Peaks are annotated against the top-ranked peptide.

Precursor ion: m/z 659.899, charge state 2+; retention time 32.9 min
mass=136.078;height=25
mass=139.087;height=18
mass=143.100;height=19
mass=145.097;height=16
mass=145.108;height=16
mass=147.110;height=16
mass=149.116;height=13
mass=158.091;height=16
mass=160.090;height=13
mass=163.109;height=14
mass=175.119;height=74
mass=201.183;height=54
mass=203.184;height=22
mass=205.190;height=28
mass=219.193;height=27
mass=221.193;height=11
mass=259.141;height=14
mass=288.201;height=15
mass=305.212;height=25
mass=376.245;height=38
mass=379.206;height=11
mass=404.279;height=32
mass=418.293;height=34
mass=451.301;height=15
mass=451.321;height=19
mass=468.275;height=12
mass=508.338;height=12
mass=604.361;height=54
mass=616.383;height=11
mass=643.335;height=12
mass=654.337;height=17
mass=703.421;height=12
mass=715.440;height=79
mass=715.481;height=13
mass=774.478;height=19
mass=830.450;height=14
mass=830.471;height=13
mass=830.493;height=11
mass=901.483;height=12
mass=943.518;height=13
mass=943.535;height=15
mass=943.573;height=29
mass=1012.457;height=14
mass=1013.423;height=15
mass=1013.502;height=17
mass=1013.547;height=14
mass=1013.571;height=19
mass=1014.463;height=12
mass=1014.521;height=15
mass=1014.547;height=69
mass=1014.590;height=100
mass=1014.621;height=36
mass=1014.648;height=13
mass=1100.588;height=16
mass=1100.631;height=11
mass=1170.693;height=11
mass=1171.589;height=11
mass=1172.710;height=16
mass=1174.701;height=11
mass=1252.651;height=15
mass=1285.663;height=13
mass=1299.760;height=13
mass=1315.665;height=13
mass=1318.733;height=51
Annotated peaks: [(175.12, "y1"), (616.38, "y6"), (715.44, "y7"), (830.47, "y8"), (943.57, "y9"), (376.25, "b1"), (604.36, "b3"), (703.42, "b4"), (774.48, "b5"), (158.09, "y1-17"), (259.14, "y2-17"), (305.21, "cleaved tag")]
Sequence: (itraq8)-ALDVAVGITR [confident, 99%]
Elemental formula: C51[13C]7H103N16[15N]O17; Calculated mass: 1317.7923 Da; Bond coverage: 6 of 9; Residues whose order the peaks leave open: V6-T9

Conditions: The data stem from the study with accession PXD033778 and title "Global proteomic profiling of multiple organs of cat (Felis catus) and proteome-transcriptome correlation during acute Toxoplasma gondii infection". This sample is of Felis catus origin. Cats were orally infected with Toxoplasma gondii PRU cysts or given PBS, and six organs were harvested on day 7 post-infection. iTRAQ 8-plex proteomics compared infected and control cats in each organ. Experimental condition: time: 7 days post-infection. The peptides come from proteins digested with trypsin. MS instrument: TripleTOF 5600.